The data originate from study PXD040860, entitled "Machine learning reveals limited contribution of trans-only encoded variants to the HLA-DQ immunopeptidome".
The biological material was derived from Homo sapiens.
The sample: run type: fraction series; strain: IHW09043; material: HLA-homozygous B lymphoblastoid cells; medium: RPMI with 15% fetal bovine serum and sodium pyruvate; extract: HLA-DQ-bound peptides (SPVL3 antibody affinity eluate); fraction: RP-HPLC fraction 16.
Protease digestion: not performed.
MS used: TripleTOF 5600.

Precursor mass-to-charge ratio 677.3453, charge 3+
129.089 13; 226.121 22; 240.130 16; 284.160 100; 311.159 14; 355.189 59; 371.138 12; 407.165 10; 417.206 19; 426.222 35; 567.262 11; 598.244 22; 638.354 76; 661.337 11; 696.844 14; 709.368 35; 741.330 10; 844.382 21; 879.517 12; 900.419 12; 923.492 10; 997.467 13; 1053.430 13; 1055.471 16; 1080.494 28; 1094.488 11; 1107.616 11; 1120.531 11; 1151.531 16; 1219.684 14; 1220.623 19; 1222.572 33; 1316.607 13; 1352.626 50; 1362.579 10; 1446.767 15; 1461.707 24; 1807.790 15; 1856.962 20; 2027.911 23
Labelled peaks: 284.160 = y3 +PPA, 638.354 = y6 +PEK, 709.368 = y7 +A, 355.189 = y7++, 879.517 = y9 +AV, 598.244 = b6, 1080.494 = b10, 1151.531 = b11 +A, 1222.572 = b12 +A, 661.337 = b13++ +V, 696.844 = b14++ +A, 311.159 = y6-NH3++, 567.262 = b11-H2O++, 226.121 = int PQ
Peptide: GDPQEAKPQEAAVAPEKPPA, 90%
PTMs: none
Theoretical neutral mass: 2029.0116 Da
Precursor error: +1.2 ppm
Explained intensity: 51%
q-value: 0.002
Order taken from the database: G1-A6, K7-E10, P15-K17, P18-A20